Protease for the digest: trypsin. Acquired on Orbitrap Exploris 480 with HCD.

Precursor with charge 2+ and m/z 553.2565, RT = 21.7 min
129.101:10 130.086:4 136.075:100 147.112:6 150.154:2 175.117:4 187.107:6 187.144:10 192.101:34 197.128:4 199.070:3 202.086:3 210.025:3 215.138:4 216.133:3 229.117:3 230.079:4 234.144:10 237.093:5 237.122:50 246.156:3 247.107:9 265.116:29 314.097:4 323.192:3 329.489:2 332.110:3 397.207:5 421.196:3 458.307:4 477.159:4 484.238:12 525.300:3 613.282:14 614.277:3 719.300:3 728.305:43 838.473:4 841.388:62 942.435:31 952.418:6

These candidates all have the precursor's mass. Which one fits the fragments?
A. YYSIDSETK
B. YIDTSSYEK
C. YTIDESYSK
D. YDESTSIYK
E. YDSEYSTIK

The answer is C.

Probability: 99%
Peak annotations: y1-H2O+ (129.101), y1-NH3+ (130.086), Y immonium (136.075), y1+ (147.112), int(TI-CO) (187.144), int(TI-H2O) (197.128), int(TI) (215.138), y2-H2O+ (216.133), int(ID) (229.117), y2+ (234.144), a2+ (237.122), b2-H2O+ (247.107), b2+ (265.116), y3+ (397.207), y7++ (421.196), y4+ (484.238), y5+ (613.282), y6+ (728.305), y7+ (841.388), y8+ (942.435)